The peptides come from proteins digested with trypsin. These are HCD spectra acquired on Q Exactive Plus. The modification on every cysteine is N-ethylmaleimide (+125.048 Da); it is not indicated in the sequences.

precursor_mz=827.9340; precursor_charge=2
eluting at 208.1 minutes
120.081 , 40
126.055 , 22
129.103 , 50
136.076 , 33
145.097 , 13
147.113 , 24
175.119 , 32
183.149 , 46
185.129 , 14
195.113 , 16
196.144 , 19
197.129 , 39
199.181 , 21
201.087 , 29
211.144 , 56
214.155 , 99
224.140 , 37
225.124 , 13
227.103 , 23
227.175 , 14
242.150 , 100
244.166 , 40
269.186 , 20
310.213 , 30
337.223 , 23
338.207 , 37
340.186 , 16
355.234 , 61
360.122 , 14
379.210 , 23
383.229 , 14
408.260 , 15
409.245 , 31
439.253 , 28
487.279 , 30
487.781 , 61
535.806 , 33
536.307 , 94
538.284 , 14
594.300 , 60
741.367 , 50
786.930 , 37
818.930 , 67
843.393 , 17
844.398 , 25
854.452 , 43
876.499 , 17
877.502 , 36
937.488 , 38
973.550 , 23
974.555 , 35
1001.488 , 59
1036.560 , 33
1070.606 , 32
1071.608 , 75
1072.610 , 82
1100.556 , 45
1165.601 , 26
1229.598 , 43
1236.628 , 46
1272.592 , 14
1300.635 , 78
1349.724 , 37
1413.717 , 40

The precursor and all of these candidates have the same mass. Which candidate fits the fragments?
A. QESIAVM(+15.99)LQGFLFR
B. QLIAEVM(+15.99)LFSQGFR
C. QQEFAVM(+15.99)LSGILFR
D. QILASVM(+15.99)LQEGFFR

The answer is B.

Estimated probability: 99%
Peak annotations: 120.081 (imm F), 175.119 (y1), 185.129 (internal IA), 199.181 (internal LI-CO), 201.087 (internal AE), 214.155 (a2), 224.140 (b2-H2O), 225.124 (b2-NH3), 227.175 (internal LI), 242.150 (b2), 337.223 (b3-H2O), 338.207 (b3-NH3), 355.234 (b3), 379.210 (y3), 408.260 (b4-H2O), 409.245 (b4-NH3), 538.284 (b5-NH3), 594.300 (y5), 741.367 (y6), 818.930 (precursor-H2O(2+)), 854.452 (y7), 937.488 (y8-CH4SO), 1001.488 (y8), 1036.560 (y9-CH4SO), 1100.556 (y9), 1165.601 (y10-CH4SO), 1229.598 (y10), 1300.635 (y11), 1349.724 (y12-CH4SO), 1413.717 (y12)